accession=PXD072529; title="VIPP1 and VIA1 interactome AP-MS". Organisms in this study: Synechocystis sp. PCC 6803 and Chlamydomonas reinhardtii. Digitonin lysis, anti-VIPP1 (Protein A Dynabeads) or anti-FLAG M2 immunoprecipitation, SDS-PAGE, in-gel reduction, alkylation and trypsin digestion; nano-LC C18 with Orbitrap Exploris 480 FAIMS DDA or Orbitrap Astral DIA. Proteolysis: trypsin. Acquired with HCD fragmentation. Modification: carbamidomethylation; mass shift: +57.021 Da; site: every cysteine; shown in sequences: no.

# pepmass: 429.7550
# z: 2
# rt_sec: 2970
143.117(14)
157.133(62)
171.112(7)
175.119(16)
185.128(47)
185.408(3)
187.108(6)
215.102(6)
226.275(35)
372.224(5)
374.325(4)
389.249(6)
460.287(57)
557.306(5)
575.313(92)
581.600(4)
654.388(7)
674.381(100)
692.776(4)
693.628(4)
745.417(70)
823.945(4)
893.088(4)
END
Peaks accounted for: AV-CO internal (143.12), a2 (157.13), AV internal (171.11), y1 (175.12), b2 (185.13), VD-CO internal (187.11), VD internal (215.10), y3-NH3 (372.22), y3 (389.25), y4 (460.29), y5-H2O (557.31), y5 (575.31), y6 (674.38), y7 (745.42)
Interpretation: LAVDATLR
How sure: very likely
Other possibilities: n/a
Elemental formula: C37H67N11O12
Calculated mass: 857.4971 Da
Precursor error: -1.9 ppm
Intensity explained: 88%
Backbone bonds with an ion: 6 of 7